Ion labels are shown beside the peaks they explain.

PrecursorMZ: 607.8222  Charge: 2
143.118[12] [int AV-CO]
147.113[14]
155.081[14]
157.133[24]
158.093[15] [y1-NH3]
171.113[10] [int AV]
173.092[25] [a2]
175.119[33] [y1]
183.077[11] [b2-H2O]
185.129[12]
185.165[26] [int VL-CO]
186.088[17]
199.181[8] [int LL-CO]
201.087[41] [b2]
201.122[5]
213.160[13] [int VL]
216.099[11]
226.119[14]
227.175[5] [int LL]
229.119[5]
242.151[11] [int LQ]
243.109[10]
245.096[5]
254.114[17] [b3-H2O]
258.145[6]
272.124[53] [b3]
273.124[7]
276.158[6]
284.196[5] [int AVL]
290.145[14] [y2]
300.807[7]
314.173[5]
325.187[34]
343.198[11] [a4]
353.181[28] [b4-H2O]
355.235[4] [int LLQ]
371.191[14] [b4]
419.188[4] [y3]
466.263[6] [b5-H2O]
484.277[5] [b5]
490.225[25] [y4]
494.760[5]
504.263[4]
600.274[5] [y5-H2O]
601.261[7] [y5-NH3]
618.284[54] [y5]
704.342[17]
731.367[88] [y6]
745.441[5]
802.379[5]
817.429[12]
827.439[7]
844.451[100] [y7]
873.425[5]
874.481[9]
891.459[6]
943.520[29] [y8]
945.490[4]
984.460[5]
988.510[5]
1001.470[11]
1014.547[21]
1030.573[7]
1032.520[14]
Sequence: EAAVLLQAEDR
Certainty: 99%
Modified residues: none
Elemental formula: C51H87N15O19
Calculated monoisotopic mass: 1213.6303 Da
Error: -0.3 ppm
Cleavages seen: 9 of 10
Observed mass: 1213.630 Da

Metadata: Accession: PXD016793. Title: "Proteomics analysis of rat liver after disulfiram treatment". Derived from Rattus norvegicus. Digestion was done with trypsin. The fragmentation method was HCD, and the measurements were made on Q Exactive.